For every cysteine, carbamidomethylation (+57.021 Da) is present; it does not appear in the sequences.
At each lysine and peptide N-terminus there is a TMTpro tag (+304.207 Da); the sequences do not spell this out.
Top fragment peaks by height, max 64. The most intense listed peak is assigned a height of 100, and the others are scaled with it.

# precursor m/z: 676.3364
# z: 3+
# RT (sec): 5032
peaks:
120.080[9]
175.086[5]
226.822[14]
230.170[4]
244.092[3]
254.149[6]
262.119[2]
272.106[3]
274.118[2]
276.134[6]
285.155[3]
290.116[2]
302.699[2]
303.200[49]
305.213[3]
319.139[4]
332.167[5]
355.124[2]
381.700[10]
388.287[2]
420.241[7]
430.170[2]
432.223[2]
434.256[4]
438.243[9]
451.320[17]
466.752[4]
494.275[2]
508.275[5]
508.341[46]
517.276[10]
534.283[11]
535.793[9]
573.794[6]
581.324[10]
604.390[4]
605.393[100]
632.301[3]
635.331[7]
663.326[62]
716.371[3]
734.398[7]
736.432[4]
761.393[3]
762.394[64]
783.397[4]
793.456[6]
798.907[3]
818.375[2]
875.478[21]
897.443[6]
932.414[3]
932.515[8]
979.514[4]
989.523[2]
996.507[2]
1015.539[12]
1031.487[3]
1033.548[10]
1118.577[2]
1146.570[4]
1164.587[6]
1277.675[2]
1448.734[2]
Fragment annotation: y5 = 517.276 | y6 = 632.301 | y7 = 818.375 | y8 = 932.414 | y9 = 1031.487 | b1 = 434.256 | b2 = 581.324 | b3 = 783.397 | b4 = 897.443 | b5 = 996.507 | imm(F) = 120.080 | whole tag = 305.213
Rank 1: EFW[+15.9949]NVVNWDEAAAR 40%

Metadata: Protein digestion was performed with trypsin. Spectra were acquired on Orbitrap Fusion Lumos.